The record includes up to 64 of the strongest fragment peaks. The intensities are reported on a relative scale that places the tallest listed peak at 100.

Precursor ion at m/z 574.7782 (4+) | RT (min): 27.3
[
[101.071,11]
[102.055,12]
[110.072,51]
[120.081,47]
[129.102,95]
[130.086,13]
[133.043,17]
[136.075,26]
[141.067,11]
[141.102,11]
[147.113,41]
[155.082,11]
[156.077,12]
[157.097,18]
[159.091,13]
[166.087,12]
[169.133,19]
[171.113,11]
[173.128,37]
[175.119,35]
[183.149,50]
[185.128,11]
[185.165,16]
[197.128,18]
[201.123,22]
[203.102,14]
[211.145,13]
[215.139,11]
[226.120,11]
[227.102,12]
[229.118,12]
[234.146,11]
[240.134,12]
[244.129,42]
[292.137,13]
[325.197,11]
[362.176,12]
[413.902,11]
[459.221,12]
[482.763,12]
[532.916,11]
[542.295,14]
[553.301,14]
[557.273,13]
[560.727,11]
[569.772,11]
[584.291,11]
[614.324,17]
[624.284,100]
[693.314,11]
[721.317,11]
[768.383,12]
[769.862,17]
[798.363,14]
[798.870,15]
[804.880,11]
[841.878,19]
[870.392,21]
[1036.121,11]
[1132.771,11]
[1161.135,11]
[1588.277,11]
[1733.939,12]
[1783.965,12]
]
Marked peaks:
y11 2+	624.284
a2	129.102
imm(H)	110.072
y1	175.119
y17 2+	870.392
y16 2+	841.878
b2	157.097
imm(C(cam))	133.043
y15 2+ M+1	798.870
y15 2+	798.363
imm(E)	102.055
y13 2+	721.317
Proposed sequence: VGLSSLGSGPGHPPSGTRMC[+57.0215]GER, fairly high
Formula: C93H154N32O32S2; Calculated monoisotopic mass: 2295.0848 Da; Precursor error: -0.5 ppm; Observed mass: 2295.084 Da

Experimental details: Sample conditions: run type: standard. MS2 fragmentation method: HCD. No biological sample was used; the peptides were synthesised.